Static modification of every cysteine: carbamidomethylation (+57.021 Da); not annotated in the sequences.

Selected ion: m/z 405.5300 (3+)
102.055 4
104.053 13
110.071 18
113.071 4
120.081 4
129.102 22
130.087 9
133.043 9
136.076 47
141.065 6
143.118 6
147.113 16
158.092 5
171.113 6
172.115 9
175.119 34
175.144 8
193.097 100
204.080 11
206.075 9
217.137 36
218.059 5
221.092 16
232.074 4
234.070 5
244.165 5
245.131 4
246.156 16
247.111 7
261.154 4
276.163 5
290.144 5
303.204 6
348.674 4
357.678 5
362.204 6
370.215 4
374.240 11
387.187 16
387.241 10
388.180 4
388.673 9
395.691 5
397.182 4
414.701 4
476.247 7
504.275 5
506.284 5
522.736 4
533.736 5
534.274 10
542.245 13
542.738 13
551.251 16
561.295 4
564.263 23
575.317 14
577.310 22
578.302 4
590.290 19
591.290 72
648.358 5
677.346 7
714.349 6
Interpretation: LGSENHTTEAR
How sure: confident, 99%
Mods: none | Precursor mass error: -0.5 ppm | Share of listed intensity explained: 22% | Bond coverage: 7 of 10 | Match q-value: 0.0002 | Residues the ladder does not order: S3-E4, H6-T7, T8-E9
Fragment matches: y1+ = 175.119; y2+ = 246.156; y4+ = 476.247; y6+ = 714.349; y6++ = 357.678; y7++ = 414.701; y9++ = 522.736; y10++ = 551.251; b2+ = 171.113; b4+ = 387.187; y1-NH3+ = 158.092; y6-H2O++ = 348.674; y10-H2O++ = 542.245; y10-NH3++ = 542.738; a2+ = 143.118; imm. E = 102.055; imm. H = 110.071

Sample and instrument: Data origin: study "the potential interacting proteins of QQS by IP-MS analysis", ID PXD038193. Biological source: Arabidopsis thaliana. Sample conditions: material: anthers; time: flower stage 12-15; genotype: wild type; extract: anti-FLAG immunoprecipitation. The digestion used trypsin. Tandem mass spectra were obtained on LTQ by means of HCD fragmentation.